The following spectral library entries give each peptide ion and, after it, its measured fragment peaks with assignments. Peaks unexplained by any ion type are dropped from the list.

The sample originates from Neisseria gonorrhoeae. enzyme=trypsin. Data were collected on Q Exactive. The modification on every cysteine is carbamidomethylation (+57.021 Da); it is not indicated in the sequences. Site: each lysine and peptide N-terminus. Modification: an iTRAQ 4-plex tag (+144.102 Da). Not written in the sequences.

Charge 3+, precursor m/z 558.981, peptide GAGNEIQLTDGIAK
145.109 8 intact tag
174.136 2 a(1)+
197.128 3 int(LT-H2O)
202.131 4 b(1)+
214.155 2 int(IQ-CO)
215.139 2 int(LT)
217.082 3 int(TD)
242.150 2 int(IQ)
273.169 4 b(2)+
274.103 4 int(TDG)
291.215 30 y(1)+
330.190 5 b(3)+
362.252 43 y(2)+
416.236 3 a(4)+
444.232 33 b(4)+
475.337 6 y(3)+
532.358 27 y(4)+
545.281 19 a(5)+
555.263 2 b(5)-H2O+
556.251 5 b(5)-NH3+
573.275 100 b(5)+
647.384 15 y(5)+
658.364 7 a(6)+
686.359 32 b(6)+
748.432 18 y(6)+
786.422 2 a(7)+
814.418 28 b(7)+
843.509 2 y(7)-H2O+
861.517 7 y(7)+
927.506 2 b(8)+
989.577 2 y(8)+
Conf.: 99%